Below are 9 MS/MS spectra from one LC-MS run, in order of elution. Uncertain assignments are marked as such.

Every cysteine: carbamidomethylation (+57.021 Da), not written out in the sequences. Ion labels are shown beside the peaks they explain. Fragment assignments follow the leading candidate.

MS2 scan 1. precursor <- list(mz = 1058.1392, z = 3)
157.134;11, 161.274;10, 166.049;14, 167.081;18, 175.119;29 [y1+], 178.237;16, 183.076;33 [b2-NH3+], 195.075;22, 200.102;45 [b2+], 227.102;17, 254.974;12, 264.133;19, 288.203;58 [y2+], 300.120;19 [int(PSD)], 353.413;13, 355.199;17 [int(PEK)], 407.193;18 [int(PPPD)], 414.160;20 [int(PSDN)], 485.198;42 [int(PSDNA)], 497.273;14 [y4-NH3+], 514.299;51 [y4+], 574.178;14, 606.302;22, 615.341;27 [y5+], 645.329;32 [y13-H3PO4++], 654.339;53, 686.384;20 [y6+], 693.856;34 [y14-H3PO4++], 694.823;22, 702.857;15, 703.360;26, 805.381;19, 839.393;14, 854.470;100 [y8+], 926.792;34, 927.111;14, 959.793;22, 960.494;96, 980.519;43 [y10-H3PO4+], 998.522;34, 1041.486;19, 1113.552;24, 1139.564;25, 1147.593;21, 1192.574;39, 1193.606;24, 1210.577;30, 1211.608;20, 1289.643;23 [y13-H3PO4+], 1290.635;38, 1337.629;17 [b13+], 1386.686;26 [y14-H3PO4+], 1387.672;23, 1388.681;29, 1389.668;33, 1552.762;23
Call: AQPSDNAPEKGNKSPS(ph)PPPDGS(ph)PAATPEIR, 0.50 or AQPSDNAPEKGNKS(ph)PSPPPDGS(ph)PAATPEIR, 0.25 or AQPSDNAPEKGNKS(ph)PS(ph)PPPDGSPAATPEIR, 0.10
Positional isomers that this scan does not fully resolve.

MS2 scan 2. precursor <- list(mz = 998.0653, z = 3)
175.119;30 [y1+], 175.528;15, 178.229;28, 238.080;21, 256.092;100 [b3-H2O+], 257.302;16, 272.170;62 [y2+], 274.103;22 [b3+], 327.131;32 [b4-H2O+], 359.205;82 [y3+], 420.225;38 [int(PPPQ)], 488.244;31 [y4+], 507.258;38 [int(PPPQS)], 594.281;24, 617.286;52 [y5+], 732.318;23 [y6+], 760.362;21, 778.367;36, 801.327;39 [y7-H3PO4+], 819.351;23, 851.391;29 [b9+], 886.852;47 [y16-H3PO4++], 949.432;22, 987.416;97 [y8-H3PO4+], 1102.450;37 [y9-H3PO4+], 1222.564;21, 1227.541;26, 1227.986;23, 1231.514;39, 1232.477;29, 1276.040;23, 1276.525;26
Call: DGTAPPPQSPSSPGSGQDEDWS(ph)DEESPR, 0.90

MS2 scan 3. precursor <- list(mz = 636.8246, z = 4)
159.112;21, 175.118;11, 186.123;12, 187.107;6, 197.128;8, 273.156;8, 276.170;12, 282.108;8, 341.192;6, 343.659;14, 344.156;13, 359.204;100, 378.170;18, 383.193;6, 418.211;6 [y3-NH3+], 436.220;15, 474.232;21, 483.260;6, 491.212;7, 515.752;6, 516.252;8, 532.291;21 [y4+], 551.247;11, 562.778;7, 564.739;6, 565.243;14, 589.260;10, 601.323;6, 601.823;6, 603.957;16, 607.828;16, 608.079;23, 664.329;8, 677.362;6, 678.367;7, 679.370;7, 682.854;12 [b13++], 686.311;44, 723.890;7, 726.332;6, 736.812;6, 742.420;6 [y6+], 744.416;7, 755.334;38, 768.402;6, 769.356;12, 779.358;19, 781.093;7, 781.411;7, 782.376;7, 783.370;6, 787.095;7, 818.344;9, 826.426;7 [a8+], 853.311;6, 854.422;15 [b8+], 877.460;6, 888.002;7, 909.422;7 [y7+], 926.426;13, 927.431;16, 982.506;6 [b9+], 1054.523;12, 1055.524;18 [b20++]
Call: M(ox)ERPGPGIKPGEVVATS(ph)PLPCKK, 0.80 or M(ox)ERPGPGIKPGEVVAT(ph)SPLPCKK, 0.05
Positional isomers that this scan does not fully resolve.

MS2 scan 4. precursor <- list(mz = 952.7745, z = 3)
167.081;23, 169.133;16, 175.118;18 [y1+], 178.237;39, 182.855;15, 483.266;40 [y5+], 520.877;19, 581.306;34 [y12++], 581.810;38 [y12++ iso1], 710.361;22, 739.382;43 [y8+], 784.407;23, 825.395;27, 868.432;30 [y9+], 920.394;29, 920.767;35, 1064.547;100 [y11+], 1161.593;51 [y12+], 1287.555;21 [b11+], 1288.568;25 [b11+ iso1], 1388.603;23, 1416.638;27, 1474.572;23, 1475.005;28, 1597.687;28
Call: ELHYGREESGEQLS(ph)PPVEAGQGPPGR, 0.85

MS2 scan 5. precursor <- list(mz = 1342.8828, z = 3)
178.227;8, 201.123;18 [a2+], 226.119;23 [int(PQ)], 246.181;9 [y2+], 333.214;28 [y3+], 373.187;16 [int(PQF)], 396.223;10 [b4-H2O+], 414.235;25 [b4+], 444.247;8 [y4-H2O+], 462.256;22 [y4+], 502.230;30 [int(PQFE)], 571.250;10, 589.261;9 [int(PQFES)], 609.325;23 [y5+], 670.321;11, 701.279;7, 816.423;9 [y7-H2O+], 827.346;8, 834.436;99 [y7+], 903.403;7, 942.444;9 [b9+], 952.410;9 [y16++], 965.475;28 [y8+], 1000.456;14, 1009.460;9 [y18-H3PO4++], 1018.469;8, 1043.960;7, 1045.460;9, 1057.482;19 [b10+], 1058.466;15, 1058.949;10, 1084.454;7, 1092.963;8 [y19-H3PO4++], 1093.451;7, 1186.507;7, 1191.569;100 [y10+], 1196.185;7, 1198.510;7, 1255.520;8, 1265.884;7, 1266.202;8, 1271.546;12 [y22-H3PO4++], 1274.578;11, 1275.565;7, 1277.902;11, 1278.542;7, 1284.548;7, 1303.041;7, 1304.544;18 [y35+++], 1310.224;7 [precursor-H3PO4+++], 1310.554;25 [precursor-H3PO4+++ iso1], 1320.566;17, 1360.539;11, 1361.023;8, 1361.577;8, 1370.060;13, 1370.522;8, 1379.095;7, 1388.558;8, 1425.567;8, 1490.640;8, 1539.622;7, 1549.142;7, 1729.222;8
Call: DLKGPSSQEDESGGLEDS(ph)PDRGACST(ph)PEMPQFESVK, 0.55 or DLKGPSSQEDESGGLEDS(ph)PDRGACS(ph)TPEMPQFESVK, 0.30
Positional isomers that this scan does not fully resolve.

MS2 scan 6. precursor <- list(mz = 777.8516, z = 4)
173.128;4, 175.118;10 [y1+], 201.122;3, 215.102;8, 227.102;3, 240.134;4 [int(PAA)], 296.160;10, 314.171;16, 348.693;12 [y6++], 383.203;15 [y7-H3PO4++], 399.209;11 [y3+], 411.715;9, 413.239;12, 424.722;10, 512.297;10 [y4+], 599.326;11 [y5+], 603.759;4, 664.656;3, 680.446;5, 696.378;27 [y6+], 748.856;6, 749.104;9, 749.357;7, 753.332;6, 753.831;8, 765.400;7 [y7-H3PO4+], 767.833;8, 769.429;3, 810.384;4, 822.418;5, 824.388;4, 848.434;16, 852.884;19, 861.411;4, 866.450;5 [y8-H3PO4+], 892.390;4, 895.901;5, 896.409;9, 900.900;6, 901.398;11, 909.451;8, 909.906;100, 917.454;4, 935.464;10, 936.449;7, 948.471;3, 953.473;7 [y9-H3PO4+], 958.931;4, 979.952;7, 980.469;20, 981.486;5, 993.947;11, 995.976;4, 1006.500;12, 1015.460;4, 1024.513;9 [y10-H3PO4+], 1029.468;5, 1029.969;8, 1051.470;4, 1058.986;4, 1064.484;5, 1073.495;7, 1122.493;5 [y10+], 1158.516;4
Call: AT(ph)VVVEATEPEPSGSIGNPAASTS(ph)PSLSHR, 0.40 or ATVVVEAT(ph)EPEPSGSIGNPAASTS(ph)PSLSHR, 0.15 or ATVVVEATEPEPSGS(ph)IGNPAASTS(ph)PSLSHR, 0.15 or ATVVVEATEPEPS(ph)GSIGNPAASTS(ph)PSLSHR, 0.15
Positional isomers that this scan does not fully resolve.

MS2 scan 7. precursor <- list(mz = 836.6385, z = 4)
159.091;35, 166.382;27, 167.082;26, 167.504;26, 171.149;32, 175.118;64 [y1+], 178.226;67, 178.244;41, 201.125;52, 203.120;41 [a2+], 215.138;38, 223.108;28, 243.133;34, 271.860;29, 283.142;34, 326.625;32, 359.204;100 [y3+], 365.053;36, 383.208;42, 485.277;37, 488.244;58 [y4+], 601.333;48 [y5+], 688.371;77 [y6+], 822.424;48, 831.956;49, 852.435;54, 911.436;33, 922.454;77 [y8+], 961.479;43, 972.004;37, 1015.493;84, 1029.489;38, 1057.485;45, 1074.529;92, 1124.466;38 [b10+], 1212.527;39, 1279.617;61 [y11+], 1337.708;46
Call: VMGS(ph)PEKSDIYDVGAGQHLELDYASLEPSR, 0.70 or VMGSPEKS(ph)DIYDVGAGQHLELDYASLEPSR, 0.15
Positional isomers that this scan does not fully resolve.

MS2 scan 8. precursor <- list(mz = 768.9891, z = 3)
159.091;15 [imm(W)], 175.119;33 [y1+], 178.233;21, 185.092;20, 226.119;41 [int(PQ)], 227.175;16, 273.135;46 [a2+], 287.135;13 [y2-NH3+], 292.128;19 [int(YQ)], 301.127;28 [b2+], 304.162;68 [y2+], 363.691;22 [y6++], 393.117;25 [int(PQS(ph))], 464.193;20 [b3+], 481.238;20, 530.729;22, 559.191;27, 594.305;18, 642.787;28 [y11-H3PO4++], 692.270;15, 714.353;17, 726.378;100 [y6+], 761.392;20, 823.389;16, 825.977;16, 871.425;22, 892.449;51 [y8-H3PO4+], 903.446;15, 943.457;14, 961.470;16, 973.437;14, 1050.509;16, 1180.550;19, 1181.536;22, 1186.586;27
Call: NWYQSMIPQS(ph)PS(ph)PPLDER, 0.90

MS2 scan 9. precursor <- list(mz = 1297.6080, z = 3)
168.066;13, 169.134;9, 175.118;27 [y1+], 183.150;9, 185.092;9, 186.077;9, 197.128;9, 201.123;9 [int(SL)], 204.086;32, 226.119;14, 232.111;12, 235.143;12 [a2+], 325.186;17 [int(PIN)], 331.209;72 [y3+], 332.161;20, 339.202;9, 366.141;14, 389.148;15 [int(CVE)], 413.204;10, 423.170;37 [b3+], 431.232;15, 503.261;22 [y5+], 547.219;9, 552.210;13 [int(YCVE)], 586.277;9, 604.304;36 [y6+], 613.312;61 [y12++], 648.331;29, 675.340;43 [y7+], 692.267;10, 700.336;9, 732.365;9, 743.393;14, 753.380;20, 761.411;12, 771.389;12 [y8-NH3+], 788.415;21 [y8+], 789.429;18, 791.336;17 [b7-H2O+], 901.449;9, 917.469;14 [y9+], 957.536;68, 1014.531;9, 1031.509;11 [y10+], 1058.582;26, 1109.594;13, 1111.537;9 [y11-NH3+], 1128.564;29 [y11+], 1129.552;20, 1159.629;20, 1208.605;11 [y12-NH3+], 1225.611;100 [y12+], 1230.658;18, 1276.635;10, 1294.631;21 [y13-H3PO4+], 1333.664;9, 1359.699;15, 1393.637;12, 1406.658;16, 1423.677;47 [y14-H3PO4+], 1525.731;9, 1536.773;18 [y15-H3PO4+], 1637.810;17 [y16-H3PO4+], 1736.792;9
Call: VYCVEGTPINFSTATSLSDLTIES(ph)PPNELATGDGVR, 0.90

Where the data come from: The sample under study is from Mus musculus. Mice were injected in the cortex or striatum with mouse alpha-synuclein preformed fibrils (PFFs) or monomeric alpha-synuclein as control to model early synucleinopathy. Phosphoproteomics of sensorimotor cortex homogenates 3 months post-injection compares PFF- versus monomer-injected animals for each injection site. Sample conditions: strain: C57; material: sensorimotor cortex homogenate; treatment: alpha-synuclein preformed fibrils; time: 3 months post-injection; extract: phosphopeptide enrichment (PolyMAC). Protease used: trypsin. Spectra were recorded on Orbitrap Fusion Lumos using HCD fragmentation.